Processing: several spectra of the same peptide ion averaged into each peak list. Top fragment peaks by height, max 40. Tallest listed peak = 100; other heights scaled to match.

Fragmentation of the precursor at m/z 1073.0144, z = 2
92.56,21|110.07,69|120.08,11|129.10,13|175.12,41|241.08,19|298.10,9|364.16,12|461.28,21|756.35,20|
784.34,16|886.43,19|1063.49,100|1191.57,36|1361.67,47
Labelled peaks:
- Imm-H, 110.07
- Imm-F, 120.08
- y1, 175.12
- internal HC, 241.08
- internal HCG, 298.10
- internal PEH, 364.16
- y4, 461.28
- a7, 756.35
- b7, 784.34
- y16^2+, 886.43
- y9, 1063.49
- y10, 1191.57
Sequence: FPEHCGIGIKPC(+57.02)SEEGTKR
Conf.: 0.90
Modifications: carbamidomethylation on C12 | Elemental formula: C91H145N27O29S2 | Calculated monoisotopic mass: 2144.0143 Da | Intensity explained: 82% | Species: Escherichia coli | Order taken from the database: F1-E3, H4-I7, G8-I9, P11-E15, G16-K18

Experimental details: Source organism: Escherichia coli. Method used for fragmentation: HCD.